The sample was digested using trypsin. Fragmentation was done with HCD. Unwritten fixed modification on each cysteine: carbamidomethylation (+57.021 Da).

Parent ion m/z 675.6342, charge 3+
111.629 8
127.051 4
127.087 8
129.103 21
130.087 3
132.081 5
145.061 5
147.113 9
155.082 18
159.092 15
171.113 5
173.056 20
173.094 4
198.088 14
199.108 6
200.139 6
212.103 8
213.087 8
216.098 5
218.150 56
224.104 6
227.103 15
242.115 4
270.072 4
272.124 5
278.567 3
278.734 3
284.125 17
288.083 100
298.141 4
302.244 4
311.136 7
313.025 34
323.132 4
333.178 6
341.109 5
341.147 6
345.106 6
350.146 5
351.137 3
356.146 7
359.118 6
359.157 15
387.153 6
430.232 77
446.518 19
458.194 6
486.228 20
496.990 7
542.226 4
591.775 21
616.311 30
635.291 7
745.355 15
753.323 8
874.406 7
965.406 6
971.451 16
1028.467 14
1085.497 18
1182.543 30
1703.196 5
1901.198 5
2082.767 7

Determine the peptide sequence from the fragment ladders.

The 3+ precursor ion, m/z 675.6342, has neutral mass 2023.881 Da.

y ladder, read from the C-terminal end, beginning with water plus a proton (19.018):
y1 147.113: +128.095 = K
y2 218.150: +71.037 = A
y3 333.178: +115.028 = D
y4 430.232: +97.054 = P
y5 616.311: +186.079 = W
y6 745.355: +129.044 = E
y7 874.406: +129.051 = E
y8 971.451: +97.045 = P
y9 1028.467: +57.016 = G
y10 1085.497: +57.030 = G
y11 1182.543: +97.046 = P
The gap from the last y ion to the whole peptide (MH+) is 842.35, which corresponds to a stretch that the mass alone does not identify

Start at 1.007 (a proton) and follow the b series from the N-terminus:
b2 173.056: +172.049 = a gap that fits D + G (order open)
b3 288.083: +115.027 = D
b4 387.153: +99.070 = V
b5 458.194: +71.041 = A

Between the cleavages of b 458.194 and y 1182.543, by the precursor mass: 385.16 = a stretch that the mass alone does not identify

Partial sequence: (172.049 Da)DVA(385.16 Da)PGGPEEWPDAK.

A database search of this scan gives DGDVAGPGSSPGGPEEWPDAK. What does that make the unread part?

- DG: calculated 172.048, observed 172.049
- GPGSS: calculated 385.160, observed 385.16
Peptide mass: 2023.876 Da (calculated).

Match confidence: confident
Assignments:
- int(GP-CO), 127.09
- y1-H2O, 129.10
- y1-NH3, 130.09
- a2, 145.06
- y1, 147.11
- int(GP), 155.08
- immonium W, 159.09
- int(VA), 171.11
- b2, 173.06
- int(PE-CO), 199.11
- y2-H2O, 200.14
- int(GPG), 212.10
- int(PD), 213.09
- y2, 218.15
- int(PGS-H2O), 224.10
- int(PE), 227.10
- int(PGS), 242.12
- b3-H2O, 270.07
- int(GDV), 272.12
- int(GPE), 284.13
- b3, 288.08
- y3, 333.18
- int(GGPE), 341.15
- int(PEE), 356.15
- a4, 359.16
- b4, 387.15
- y4, 430.23
- b5, 458.19
- y8²⁺, 486.23
- int(PEEW), 542.23
- y11²⁺, 591.78
- y5, 616.31
- y12²⁺, 635.29
- y6, 745.36
- y7, 874.41
- y8, 971.45
- y9, 1028.47
- y10, 1085.50
- y11, 1182.54